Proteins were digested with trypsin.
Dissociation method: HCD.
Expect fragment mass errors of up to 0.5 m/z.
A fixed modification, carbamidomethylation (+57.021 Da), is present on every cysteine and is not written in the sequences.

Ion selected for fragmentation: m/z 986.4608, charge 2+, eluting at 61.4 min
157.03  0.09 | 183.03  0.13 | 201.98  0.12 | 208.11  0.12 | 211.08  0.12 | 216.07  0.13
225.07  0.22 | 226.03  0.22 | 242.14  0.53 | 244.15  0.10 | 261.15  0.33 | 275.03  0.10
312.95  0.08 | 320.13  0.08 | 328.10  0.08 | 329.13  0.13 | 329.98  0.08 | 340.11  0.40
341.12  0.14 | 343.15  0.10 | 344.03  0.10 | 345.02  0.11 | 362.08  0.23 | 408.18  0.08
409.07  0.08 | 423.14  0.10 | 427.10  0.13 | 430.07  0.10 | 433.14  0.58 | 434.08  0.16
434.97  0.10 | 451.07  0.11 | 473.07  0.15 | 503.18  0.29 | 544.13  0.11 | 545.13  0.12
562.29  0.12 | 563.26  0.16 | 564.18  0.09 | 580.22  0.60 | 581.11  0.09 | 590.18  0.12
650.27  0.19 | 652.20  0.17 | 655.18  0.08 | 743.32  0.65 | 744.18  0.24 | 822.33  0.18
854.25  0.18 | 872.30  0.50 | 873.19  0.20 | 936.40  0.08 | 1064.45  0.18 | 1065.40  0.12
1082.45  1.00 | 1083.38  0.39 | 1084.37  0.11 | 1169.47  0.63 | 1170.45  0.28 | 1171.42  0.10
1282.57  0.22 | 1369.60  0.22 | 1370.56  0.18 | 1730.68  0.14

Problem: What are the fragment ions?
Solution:
261.15 y(2) +NK
433.14 y(4) +GD
580.22 y(5) +F
743.32 y(6) +Y
872.30 y(7) +E
1082.45 y(9) +PI
1169.47 y(10) +S
1282.57 y(11) +L
1369.60 y(12) +S
822.33 y(14)(2+) +NC
1730.68 y(15) +S
242.14 b(2) +IQ
329.13 b(3) +S
244.15 y(2)-NH3
562.29 y(5)-H2O
563.26 y(5)-NH3
854.25 y(7)-H2O
1064.45 y(9)-H2O
225.07 b(2)-NH3
434.08 y(4) iso1
581.11 y(5) iso1
744.18 y(6) iso1
873.19 y(7) iso1
1083.38 y(9) iso1
1170.45 y(10) iso1
1370.56 y(12) iso1

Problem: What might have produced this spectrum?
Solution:
* IQSNCSLSPIEYFGDNK (prob. 99%)